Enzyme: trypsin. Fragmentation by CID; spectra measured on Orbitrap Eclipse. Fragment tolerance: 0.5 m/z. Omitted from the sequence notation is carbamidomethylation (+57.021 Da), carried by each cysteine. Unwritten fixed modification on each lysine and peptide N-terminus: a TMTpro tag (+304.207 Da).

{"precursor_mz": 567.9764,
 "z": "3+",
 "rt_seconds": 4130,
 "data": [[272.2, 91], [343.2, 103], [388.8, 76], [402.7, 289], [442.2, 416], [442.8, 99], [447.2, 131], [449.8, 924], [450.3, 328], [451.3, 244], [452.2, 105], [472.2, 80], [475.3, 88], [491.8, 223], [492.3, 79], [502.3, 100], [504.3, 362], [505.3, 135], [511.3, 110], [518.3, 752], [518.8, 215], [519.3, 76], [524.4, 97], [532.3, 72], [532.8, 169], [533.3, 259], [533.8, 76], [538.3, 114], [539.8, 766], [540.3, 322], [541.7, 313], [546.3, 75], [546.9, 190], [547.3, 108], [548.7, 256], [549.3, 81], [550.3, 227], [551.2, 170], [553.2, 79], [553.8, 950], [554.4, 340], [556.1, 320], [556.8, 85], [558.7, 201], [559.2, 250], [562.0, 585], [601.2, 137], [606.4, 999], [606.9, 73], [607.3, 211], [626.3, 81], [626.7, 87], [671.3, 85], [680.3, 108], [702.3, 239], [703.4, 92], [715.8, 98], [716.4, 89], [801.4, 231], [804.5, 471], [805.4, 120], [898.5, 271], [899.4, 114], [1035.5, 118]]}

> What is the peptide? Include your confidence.
LGMPTPVTEEAPR (near certain)

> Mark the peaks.
y2 at 272.2; y3 at 343.2; y4 at 472.2; y5 at 601.2; y6 at 702.3; y7 at 801.4; y8 at 898.5; y8++ at 449.8; y10++ at 548.7; b2 at 475.3; b3 at 606.4; b5 at 804.5; b10++ at 680.3; b11++ at 715.8; b6-H2O++ at 442.2; b9-H2O++ at 606.9; p-H2O+++ at 562.0; b5 13C at 805.4; y8 13C at 899.4

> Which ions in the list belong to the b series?
b2, b3, b5, b10 and b11.

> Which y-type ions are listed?
y2, y3, y4, y5, y6, y7, y8 and y10.